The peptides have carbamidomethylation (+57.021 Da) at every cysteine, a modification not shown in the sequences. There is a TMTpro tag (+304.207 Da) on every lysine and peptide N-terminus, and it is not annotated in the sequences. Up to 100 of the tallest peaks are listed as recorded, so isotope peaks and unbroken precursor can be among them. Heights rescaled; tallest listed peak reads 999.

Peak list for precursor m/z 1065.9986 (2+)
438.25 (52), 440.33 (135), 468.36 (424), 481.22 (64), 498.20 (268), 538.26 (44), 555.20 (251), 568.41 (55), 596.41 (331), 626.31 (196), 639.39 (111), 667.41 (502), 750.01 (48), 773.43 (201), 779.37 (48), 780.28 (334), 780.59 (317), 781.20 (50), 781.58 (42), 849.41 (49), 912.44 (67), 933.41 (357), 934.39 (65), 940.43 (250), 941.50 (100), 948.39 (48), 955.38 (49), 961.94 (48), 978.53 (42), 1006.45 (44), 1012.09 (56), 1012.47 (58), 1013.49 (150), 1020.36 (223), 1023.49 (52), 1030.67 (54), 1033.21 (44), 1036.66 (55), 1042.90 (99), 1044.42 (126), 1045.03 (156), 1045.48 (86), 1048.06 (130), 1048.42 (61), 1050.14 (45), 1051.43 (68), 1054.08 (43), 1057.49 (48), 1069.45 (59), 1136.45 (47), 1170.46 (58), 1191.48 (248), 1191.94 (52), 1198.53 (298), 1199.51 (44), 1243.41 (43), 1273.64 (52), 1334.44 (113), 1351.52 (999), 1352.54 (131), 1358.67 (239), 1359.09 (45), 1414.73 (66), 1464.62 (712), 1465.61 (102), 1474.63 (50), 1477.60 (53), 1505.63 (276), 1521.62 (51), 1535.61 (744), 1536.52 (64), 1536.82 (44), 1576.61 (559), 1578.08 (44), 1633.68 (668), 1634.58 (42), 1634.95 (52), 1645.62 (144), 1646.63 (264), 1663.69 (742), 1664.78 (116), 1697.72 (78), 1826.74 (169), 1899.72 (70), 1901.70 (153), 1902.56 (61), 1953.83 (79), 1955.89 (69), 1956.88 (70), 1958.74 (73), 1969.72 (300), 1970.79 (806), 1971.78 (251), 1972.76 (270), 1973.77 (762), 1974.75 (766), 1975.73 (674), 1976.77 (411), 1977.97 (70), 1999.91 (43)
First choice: YQALCEECFAGPPER
Reliability: firm
Other contenders: none
Elemental formula: C86[13C]7H140N22[15N]2O29S2 | Theoretical neutral mass: 2129.9835 Da | Intensity explained: 57% | Cleavages seen: 12 of 14 | Protein match: Butirosin biosynthesis protein H N-terminal domain-containing protein (KY5_4571, A0A291QD13) | Taxon: Streptomyces formicae | Stretches of unproven order: P12-E14
Interpreted peaks: y11 at 1351.52; y13 at 1535.61; y14 at 1663.69; y12 at 1464.62; b11 at 1633.68; b10 at 1576.61; b3 at 667.41; b1 at 468.36; y8 at 933.41; b4 at 780.28; y10^2+ or b2 at 596.41; b7 at 1198.53; b9 at 1505.63; y4 at 498.20; y14-17 at 1646.63; y5 at 555.20; b5 at 940.43; y10 at 1191.48; b8 at 1358.67; y7 at 773.43; y6 at 626.31; y14-18 at 1645.62; a1 at 440.33; y11 M+1 at 1352.54; y9-18 at 1044.42; y14 M+1 at 1664.78; y11-17 at 1334.44; a3 at 639.39; y12 M+1 at 1465.61; b5 M+1 at 941.50; b14 at 1956.88; b6-18 at 1051.43; a5 at 912.44; y8 M+1 at 934.39; y4-17 at 481.22; y13 M+1 at 1536.52; b6 at 1069.45; a2 at 568.41; a9 at 1477.60; y5-17 at 538.26; b7 M+1 at 1199.51; b11 M+1 at 1634.58

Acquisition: The sample was sourced from Streptomyces formicae. Experimental condition: material: whole-cell biomass; medium: SFM agar; time: 5 days growth. Enzymatic digestion was performed using trypsin. Data were collected with CID fragmentation on Orbitrap Eclipse. Low-resolution MS/MS; allow 0.5 m/z on fragment masses.